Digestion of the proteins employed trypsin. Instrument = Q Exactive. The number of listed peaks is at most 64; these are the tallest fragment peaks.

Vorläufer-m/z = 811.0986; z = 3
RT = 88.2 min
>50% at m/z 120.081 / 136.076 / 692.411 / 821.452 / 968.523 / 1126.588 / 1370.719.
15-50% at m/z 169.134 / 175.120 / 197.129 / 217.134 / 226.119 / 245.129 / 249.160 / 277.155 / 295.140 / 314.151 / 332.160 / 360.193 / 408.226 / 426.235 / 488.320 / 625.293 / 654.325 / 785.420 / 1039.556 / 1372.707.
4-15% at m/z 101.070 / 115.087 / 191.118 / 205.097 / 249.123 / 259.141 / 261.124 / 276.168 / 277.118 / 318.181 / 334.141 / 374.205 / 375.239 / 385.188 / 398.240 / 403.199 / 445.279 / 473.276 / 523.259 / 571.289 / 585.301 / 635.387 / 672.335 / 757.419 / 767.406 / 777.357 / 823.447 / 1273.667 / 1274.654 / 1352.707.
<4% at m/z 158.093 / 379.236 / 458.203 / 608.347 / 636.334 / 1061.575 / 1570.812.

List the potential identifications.
IYPVYPQSLPFSAFEGFLVTR
Match confidence: firm

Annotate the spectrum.
101.070 is Q immonium; 120.081 is F immonium; 136.076 is Y immonium; 158.093 is y1-NH3; 169.134 is internal PV-CO; 175.120 is y1; 197.129 is internal PV; 205.097 is internal GF; 217.134 is internal PF-CO; 226.119 is internal PQ; 245.129 is internal PF; 249.123 is internal FE-CO; 249.160 is a2; 259.141 is b2-H2O; 261.124 is internal YP; 276.168 is y2; 277.118 is internal FE; 277.155 is b2; 314.151 is internal PFS-H2O; 318.181 is internal GFL; 332.160 is internal PFS; 334.141 is internal FEG; 360.193 is internal YPV; 374.205 is b3; 375.239 is y3; 403.199 is internal PFSA; 426.235 is internal PQSL; 445.279 is a4; 473.276 is b4; 488.320 is y4; 523.259 is internal YPVY; 585.301 is internal PVYPQ; 608.347 is a5; 635.387 is y5; 636.334 is b5; 672.335 is internal PVYPQS; 692.411 is y6; 821.452 is y7; 968.523 is y8; 1039.556 is y9; 1061.575 is b9; 1126.588 is y10; 1273.667 is y11; 1352.707 is y12-H2O; 1370.719 is y12; 1570.812 is y14

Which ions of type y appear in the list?
y1, y2, y3, y4, y5, y6, y7, y8, y9, y10, y11, y12 and y14.

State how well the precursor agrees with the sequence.
Computed m/z 811.0947, giving +4.8 ppm error.

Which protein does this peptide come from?
Flagellar filament outer layer protein (HMPREF9195_02104, A0AA87TE87, Treponema medium), residues 243 to 263.

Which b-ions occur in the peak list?
b2, b3, b4, b5 and b9.